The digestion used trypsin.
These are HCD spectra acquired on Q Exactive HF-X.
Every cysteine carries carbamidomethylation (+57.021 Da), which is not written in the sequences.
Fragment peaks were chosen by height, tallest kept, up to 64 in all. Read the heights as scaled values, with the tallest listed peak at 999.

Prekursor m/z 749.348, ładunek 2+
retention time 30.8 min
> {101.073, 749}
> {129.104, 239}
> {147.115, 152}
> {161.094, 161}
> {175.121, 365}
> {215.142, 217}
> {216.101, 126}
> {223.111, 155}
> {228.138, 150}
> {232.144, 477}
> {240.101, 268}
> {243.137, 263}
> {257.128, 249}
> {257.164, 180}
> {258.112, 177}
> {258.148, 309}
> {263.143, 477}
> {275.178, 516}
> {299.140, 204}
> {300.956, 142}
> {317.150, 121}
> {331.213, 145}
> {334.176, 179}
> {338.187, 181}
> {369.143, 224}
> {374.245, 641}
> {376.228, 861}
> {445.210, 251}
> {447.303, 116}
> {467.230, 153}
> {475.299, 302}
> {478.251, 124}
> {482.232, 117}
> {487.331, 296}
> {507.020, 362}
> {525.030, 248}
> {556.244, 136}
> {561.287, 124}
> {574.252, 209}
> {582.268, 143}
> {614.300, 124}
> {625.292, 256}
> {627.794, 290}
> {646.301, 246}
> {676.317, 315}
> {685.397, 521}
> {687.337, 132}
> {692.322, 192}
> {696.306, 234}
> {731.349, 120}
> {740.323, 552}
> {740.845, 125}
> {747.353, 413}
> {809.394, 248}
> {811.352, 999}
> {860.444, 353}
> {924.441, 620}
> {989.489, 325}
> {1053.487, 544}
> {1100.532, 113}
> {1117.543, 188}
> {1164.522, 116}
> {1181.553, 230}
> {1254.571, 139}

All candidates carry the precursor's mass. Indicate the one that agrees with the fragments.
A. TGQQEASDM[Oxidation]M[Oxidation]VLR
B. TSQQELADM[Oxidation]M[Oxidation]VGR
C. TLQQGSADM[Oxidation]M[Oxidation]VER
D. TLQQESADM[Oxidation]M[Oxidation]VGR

Best fit: B
b and y ions with a match: 1 for A, 12 for B, 2 for C and 8 for D.

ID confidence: very strong
Matched peaks: y1 175.121; y2 232.144; y3 331.213; y4 478.251; y5 625.292; y6 740.323; y7 811.352; y8 924.441; y9 1053.487; y10 1181.553; b3 317.150; b4 445.210; b5 574.252; b6 687.337; y5-CH4SO 561.287; y6-CH4SO 676.317; y7-CH4SO 747.353; y8-CH4SO 860.444; y9-CH4SO 989.489; y10-CH4SO 1117.543; y10-NH3 1164.522; y10-H2O^2 582.268; y11-H2O^2 646.301; b3-H2O 299.140; b5-H2O 556.244; a2 161.094; immonium Q 101.073